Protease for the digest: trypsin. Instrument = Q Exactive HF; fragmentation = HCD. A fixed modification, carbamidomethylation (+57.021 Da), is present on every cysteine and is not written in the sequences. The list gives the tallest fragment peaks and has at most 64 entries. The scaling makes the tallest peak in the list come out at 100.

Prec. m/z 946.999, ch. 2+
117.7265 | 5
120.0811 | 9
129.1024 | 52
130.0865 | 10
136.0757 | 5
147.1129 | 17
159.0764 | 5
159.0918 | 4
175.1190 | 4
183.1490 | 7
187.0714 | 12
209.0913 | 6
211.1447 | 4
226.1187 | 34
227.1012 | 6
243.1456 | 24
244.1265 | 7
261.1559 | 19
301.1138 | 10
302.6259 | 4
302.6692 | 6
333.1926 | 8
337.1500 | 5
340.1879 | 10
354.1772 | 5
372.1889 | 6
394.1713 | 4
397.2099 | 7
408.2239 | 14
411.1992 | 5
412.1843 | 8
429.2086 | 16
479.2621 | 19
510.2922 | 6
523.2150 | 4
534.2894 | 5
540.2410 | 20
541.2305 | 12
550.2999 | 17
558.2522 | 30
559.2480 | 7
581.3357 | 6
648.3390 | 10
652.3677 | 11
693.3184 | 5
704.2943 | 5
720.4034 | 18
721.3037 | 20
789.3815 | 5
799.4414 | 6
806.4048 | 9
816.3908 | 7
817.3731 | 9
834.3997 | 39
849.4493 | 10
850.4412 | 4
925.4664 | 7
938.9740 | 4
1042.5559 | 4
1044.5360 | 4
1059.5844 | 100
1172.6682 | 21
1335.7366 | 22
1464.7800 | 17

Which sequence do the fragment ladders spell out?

The precursor has m/z 946.999 and charge 2+, which gives a neutral mass of 1891.983 Da.

y ladder as read from the C-terminus, with water plus a proton (19.018) as the base:
y1 147.1129: +128.0951 = K
y2 261.1559: +114.0430 = N
y3 408.2239: +147.0680 = F
y4 479.2621: +71.0382 = A
y5 550.2999: +71.0378 = A
y7 720.4034: +170.1035 = a gap (could be A + V, or G + L/I, in either order)
y8 849.4493: +129.0459 = E
y10 1059.5844: +210.1351 = a gap (could be L/I + P, in either order)
y11 1172.6682: +113.0838 = L/I
y12 1335.7366: +163.0684 = Y
y13 1464.7800: +129.0434 = E
Subtract the last y ion from the whole peptide (MH+): 428.21 = an unresolved gap

We read the b series from the N-terminus, starting from a proton (1.007):
b? 187.0714: +186.0641 = a gap (could be W, or A + D, or E + G, in either order)
b? 301.1138: +114.0424 = N
b? 429.2086: +128.0948 = K
b? 558.2522: +129.0436 = E
b? 834.3997: +276.1475 = a gap (could be L/I + Y, in either order)
b? 1044.5360: +210.1363 = a gap (could be L/I + P, in either order)

Result: (186.0641 Da)NKEYL(210.1363 Da)E(170.1035 Da)AAFNK, incomplete where a mass is shown. Mass does not tell L from I, so L stands for either.

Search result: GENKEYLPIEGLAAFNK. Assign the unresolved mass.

186.0641 Da is GE, whose residues add up to 186.064.
210.1363 Da is PI, whose residues add up to 210.137.
170.1035 Da is GL, whose residues add up to 170.106.
Its calculated mass is 1891.968 Da, and the precursor gives 1891.983.

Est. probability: 99%
Marked peaks: Imm-F 120.08, y1-H2O 129.10, y1-NH3 130.09, Imm-Y 136.08, y1 147.11, a2 159.08, internal-LP-CO 183.15, b2 187.07, internal-LP 211.14, y2-H2O 243.15, y2-NH3 244.13, y2 261.16, b3 301.11, internal-PIE 340.19, internal-ENK-H2O 354.18, internal-ENK 372.19, internal-PIEG 397.21, y3 408.22, b4-H2O 411.20, b4-NH3 412.18, b4 429.21, y4 479.26, internal-PIEGL 510.29, internal-KEYL 534.29, b5-H2O 540.24, b5-NH3 541.23, y5 550.30, b5 558.25, b6-NH3 704.29, y7 720.40, a7 806.40, b7-H2O 816.39, b7-NH3 817.37, b7 834.40, y8 849.45, y10-NH3 1042.56, b9 1044.54, y10 1059.58, y11 1172.67, y12 1335.74, y13 1464.78